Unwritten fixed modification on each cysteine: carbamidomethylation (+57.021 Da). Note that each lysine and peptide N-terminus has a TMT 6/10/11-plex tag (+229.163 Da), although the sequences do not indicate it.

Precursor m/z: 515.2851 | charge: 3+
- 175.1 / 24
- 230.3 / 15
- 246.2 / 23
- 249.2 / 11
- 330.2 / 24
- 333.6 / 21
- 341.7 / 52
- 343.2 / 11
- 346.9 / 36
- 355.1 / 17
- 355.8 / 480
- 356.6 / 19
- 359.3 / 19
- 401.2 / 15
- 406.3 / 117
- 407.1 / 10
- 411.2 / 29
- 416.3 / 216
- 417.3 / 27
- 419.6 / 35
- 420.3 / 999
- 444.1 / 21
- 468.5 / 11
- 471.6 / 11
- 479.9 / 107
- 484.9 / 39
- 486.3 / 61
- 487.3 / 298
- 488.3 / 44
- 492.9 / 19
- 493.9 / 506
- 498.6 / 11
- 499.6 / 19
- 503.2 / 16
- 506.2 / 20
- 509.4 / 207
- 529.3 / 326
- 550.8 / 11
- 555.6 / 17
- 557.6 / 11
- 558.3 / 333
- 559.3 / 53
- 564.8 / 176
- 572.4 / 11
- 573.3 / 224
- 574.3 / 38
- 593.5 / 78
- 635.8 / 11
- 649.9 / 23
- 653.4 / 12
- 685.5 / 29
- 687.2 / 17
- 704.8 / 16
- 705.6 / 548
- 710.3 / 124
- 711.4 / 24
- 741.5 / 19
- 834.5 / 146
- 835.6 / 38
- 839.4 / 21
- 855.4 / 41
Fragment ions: 175.1 -> y1 +R, 246.2 -> y2 +A, 416.3 -> y4 +GL, 487.3 -> y5 +A, 558.3 -> y6 +A, 705.6 -> y7 +F, 834.5 -> y8 +E, 486.3 -> y9^2+ +H, 444.1 -> b2 +LT, 573.3 -> b3 +E, 710.3 -> b4 +H, 355.8 -> b4^2+, 839.4 -> b5 +E, 420.3 -> b5^2+, 493.9 -> b6^2+ +F, 529.3 -> b7^2+ +A, 564.8 -> b8^2+ +A, 593.5 -> b9^2+ +G, 649.9 -> b10^2+ +L, 685.5 -> b11^2+ +A, 484.9 -> b6-H2O^2+, 509.4 -> parent-H2O^3+, 417.3 -> y4 M+1, 488.3 -> y5 M+1, 559.3 -> y6 M+1, 574.3 -> b3 M+1, 711.4 -> b4 M+1, 835.6 -> y8 M+1
Hits:
#1 LTEHEFAAGLAR, 0.65
#2 LTEHEFAAGIAR, 0.30
I/L variants: identical fragment masses.

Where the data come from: Derived from Paratrimastix pyriformis. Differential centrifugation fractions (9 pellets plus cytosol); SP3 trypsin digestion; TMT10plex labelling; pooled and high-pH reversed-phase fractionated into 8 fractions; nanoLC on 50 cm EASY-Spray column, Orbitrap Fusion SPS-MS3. Protease for the digest: trypsin. Peptides were fragmented with CID and the spectra were recorded on Orbitrap Fusion. Fragment masses are of low resolution, good to about 0.5 m/z.